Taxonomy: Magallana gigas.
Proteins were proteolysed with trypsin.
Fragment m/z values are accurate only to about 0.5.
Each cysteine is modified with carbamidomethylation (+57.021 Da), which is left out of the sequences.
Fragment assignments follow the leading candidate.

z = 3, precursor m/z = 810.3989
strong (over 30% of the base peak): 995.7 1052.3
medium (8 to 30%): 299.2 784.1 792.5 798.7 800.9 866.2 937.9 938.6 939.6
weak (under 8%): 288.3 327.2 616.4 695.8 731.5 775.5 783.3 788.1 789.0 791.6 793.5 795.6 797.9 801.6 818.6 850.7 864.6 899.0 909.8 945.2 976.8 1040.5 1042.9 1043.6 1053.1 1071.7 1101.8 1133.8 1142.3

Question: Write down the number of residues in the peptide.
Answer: Its length is 21 residues.

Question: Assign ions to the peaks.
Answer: {"288.3": "y2", "299.2": "a2", "327.2": "b2", "731.5": "y12++", "788.1": "y13++", "797.9": "b15-H2O++", "866.2": "y15++", "909.8": "y16++", "937.9": "y17++", "995.7": "y18++", "1052.3": "y19++", "1071.7": "b19++", "1133.8": "y20++"}

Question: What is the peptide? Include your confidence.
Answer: YYLDGSVGISLDETVEREDLR (99%)